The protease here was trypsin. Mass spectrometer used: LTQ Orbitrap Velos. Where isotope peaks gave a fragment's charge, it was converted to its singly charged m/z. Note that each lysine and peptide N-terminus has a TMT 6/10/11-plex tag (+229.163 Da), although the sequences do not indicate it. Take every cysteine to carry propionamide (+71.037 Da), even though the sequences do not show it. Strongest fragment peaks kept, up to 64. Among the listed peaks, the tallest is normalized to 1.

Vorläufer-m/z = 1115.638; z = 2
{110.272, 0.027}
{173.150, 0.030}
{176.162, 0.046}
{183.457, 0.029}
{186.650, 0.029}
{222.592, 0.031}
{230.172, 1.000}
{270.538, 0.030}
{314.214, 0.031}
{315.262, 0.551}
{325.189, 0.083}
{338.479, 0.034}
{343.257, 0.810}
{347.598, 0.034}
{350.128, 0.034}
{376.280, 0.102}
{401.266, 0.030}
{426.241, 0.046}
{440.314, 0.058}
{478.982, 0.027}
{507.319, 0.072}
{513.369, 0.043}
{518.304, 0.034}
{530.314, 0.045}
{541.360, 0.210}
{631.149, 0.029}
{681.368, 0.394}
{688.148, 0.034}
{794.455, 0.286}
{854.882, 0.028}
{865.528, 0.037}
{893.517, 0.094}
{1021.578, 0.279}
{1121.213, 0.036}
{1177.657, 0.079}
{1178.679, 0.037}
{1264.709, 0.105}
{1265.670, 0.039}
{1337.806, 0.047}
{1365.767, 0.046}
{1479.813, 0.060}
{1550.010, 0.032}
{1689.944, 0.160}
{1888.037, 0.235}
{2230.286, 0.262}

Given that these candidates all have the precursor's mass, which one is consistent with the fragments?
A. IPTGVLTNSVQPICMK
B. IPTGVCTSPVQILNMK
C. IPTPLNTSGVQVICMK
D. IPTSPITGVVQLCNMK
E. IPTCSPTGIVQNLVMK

Option C.

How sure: very strong
What each peak is: 230.172 is tag ion, 343.257 is b1, 315.262 is a1, 681.368 is y3, 794.455 is y4, 1021.578 is y6, 2230.286 is prec, 1888.037 is y15, 541.360 is b3, 1689.944 is y13, 1264.709 is y9, 376.280 is y1, 893.517 is y5, 325.189 is int(PLN), 1177.657 is y8, 507.319 is y2, 1479.813 is y11, 440.314 is b2, 426.241 is int(TPLN), 1365.767 is y10, 513.369 is a3, 865.528 is b6